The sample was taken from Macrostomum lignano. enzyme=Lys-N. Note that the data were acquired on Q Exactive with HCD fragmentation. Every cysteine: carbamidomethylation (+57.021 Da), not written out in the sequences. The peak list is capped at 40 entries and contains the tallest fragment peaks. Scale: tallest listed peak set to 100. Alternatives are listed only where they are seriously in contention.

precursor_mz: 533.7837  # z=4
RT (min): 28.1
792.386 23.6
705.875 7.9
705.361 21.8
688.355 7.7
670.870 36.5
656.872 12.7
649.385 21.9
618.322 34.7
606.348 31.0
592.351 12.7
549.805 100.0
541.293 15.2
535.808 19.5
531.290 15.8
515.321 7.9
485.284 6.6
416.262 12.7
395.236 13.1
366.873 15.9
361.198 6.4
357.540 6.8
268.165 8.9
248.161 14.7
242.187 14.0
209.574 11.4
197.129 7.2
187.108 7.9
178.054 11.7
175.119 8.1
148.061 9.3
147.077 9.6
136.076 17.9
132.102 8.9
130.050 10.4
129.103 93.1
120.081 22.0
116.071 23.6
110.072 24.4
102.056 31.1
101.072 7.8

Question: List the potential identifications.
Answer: KREASLRQEIESSSDRQL (secure)

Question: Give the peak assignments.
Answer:
- 549.805: b9(2+)
- 670.870: b11(2+)
- 618.322: y5
- 102.056: imm E
- 606.348: b10(2+)
- 792.386: y7
- 705.361: y6
- 366.873: b9(3+)
- 531.290: y4
- 541.293: b9-NH3(2+)
- 416.262: y3
- 132.102: y1
- 705.875: b12-NH3(2+)
- 101.072: imm Q
- 485.284: b4

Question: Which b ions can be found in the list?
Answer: b4, b9, b10 and b11.